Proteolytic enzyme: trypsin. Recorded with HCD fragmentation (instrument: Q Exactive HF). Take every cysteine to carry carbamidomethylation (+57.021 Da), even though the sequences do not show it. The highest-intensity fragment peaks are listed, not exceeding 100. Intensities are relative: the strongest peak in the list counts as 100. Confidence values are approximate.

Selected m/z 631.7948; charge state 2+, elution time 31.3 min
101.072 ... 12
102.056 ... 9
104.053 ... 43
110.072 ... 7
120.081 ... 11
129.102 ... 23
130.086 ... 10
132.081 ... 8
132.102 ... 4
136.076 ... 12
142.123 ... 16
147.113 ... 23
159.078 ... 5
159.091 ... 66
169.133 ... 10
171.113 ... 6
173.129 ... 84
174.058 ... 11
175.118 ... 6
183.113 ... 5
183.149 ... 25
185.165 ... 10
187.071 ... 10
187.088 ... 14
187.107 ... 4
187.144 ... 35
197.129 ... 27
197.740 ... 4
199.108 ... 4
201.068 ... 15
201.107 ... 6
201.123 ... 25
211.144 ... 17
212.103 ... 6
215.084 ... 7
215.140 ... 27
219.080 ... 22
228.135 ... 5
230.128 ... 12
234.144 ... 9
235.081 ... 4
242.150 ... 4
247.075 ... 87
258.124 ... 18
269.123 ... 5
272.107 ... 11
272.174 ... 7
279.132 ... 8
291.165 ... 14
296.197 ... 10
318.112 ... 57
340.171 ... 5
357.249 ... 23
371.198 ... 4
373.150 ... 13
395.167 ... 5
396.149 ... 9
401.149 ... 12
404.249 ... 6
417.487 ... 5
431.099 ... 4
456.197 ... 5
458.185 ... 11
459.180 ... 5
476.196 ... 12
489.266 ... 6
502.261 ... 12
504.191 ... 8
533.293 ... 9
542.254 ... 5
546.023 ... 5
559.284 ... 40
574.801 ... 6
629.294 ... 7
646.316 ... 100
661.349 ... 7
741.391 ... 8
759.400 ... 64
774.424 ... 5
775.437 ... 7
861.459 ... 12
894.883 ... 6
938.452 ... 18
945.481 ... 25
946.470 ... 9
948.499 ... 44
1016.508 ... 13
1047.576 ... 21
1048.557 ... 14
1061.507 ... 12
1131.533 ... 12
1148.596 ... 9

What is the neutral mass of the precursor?
The neutral mass is 1261.575 Da, from (m/z − 1.00728) × 2.

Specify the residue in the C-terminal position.
Lysine (K).

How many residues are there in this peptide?
12 residues in total.

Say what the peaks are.
y1 at 147.113, y2 at 234.144, y3 at 291.165, y5 at 502.261, y6 at 559.284, y7 at 646.316, y8 at 759.400, y9 at 945.481, y10 at 1016.508, y11 at 1131.533, b2 at 247.075, b3 at 318.112, b4 at 504.191, y1-H2O at 129.102, y1-NH3 at 130.086, y6-NH3 at 542.254, y7-NH3 at 629.294, y8-H2O at 741.391, y8-H2O^2+ at 371.198, a2 at 219.080, a4 at 476.196, internal DA-CO at 159.078, internal LS-CO at 173.129, internal LS-H2O at 183.113, internal DA at 187.071, internal LS at 201.123, internal PN at 212.103, internal AW-CO at 230.128, internal AW at 258.124, internal GPN at 269.123, internal DAW at 373.150, Imm-M at 104.053, Imm-W at 159.091

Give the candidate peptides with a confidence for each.
- MDAWLSGPNGSK	0.99

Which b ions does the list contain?
b2, b3 and b4.